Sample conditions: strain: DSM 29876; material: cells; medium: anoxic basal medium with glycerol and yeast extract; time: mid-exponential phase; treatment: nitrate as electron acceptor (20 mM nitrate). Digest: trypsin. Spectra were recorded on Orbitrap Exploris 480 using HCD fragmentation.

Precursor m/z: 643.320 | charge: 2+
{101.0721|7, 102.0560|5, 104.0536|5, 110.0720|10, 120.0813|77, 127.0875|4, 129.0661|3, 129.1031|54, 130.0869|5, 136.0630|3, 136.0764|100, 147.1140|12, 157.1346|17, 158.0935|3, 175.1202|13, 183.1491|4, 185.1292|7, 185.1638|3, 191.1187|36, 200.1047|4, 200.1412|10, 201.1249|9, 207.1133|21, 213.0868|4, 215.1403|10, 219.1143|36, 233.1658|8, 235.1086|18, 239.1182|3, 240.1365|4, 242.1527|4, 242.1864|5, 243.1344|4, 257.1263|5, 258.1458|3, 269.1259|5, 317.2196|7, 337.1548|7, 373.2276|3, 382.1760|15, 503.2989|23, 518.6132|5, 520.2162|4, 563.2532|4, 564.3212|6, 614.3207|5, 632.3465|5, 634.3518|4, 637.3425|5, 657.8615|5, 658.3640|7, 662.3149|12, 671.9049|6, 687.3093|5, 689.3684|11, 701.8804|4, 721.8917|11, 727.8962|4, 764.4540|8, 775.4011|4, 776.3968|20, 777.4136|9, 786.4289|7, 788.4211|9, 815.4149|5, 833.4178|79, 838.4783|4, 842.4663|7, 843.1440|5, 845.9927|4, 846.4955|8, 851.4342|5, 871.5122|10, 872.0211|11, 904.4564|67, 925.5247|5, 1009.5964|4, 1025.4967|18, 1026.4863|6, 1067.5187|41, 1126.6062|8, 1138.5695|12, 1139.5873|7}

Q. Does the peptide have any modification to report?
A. None to report.

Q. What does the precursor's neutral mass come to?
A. Evaluating 2 × (m/z − 1.00728) gives 1284.625 Da.

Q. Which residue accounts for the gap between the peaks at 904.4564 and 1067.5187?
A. For a gap of 163.0623, the match is tyrosine (Y), with residue mass 163.0633.

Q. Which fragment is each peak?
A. {"147.1140": "y1", "317.2196": "y3", "503.2989": "y4", "632.3465": "y5", "689.3684": "y6", "776.3968": "y7", "833.4178": "y8", "904.4564": "y9", "1067.5187": "y10", "1138.5695": "y11", "219.1143": "b2", "382.1760": "b3", "129.1031": "y1-H2O", "130.0869": "y1-NH3", "242.1864": "y2-H2O", "815.4149": "y8-H2O", "191.1187": "a2", "101.0721": "internal AG-CO", "129.0661": "internal AG", "207.1133": "internal AY-CO", "235.1086": "internal AY", "102.0560": "immonium E", "120.0813": "immonium F", "136.0764": "immonium Y"}

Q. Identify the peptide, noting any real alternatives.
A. FAYAGSGEWGLK (confidence 99%)

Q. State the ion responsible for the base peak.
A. The m/z 136.0764 peak is immonium Y, meaning the immonium ion of tyrosine.